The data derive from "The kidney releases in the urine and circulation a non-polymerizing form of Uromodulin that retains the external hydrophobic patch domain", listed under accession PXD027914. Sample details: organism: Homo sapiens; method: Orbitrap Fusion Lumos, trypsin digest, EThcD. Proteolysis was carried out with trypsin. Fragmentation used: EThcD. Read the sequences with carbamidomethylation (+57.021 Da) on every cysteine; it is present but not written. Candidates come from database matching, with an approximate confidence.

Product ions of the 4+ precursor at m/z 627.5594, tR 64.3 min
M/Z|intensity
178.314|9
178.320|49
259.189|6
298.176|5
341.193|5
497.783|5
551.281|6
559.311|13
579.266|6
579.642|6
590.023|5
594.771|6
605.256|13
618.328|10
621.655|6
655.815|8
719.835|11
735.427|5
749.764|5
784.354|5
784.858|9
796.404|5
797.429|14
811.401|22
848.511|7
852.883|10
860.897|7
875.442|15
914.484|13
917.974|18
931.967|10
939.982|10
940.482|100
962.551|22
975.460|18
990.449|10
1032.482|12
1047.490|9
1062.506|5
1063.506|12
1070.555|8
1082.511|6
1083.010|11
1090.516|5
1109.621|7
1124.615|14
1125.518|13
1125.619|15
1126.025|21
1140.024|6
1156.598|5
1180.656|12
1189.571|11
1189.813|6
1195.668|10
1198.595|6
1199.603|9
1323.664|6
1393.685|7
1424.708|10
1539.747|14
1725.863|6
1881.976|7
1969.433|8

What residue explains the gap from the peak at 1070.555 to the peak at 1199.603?
Peak-to-peak difference 129.048; matches glutamate (E), residue mass 129.043.

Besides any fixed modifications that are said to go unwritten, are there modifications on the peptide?
None to report.

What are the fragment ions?
860.90 y(14)++
1090.52 y(18)++
259.19 z(2) +KK
559.31 z(4) +NW
719.84 z(12)++
784.35 z(13)++ +E
852.88 z(14)++ +H
990.45 z(16)++ +QF
1082.51 z(18)++ +AL
1140.02 z(19)++ +D
1070.56 c(9)
1199.60 c(10) +E
1393.69 c(12) +HG
811.40 c(14)++ +EV
975.46 c(17)++ +CPA
1032.48 c(18)++ +N
1125.52 c(19)++ +W
1189.57 c(20)++ +K
1198.60 c(10)-H
784.86 z(13)++ isotope
1083.01 z(18)++ isotope
1126.03 c(19)++ isotope

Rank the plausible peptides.
1) LVDALQFHEEHGEVCPANWKK - 0.99

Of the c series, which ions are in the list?
c9, c10, c12, c14, c17, c18, c19 and c20.

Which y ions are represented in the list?
y14 and y18.

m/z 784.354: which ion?
It is z(13)++ at m/z 784.354: the last 13 residues (EEHGEVCPANWKK), charge 2+.